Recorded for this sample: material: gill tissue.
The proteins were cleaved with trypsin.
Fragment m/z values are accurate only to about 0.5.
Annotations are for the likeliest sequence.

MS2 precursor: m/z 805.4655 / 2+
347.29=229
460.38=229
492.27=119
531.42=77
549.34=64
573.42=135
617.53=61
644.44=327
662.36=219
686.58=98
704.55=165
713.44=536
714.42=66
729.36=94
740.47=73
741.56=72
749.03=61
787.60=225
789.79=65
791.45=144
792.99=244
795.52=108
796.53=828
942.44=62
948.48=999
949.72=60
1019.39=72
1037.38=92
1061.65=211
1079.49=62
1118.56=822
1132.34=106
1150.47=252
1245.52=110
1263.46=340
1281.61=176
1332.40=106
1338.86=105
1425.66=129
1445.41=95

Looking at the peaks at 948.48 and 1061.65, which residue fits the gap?
Delta = 113.17; match: leucine or isoleucine (L/I) (residue mass 113.08).

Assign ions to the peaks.
y3 at 347.29; y4 at 460.38; b5 at 492.27; b6 at 549.34; y5 at 573.42; b7-H2O at 644.44; b7 at 662.36; y6 at 686.58; y13-H2O++ at 704.55; y13++ at 713.44; y14++ at 749.03; b8-H2O at 791.45; precursor-H2O++ at 796.53; y8 at 948.48; b10-H2O at 1019.39; b10 at 1037.38; y9 at 1061.65; y10 at 1118.56; b11 at 1150.47; b12-H2O at 1245.52; b12 at 1263.46; y11 at 1281.61; y12 at 1338.86; y13 at 1425.66

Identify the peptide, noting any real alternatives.
IASGYGIFDLILSIK [99%]

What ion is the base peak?
The peak at m/z 948.48 comes from y8, that is, the last 8 residues (FDLILSIK), charge 1+.

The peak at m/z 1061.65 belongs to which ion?
m/z 1061.65 is assigned as y9, that is, the last 9 residues (IFDLILSIK), charge 1+.

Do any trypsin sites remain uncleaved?
There are none.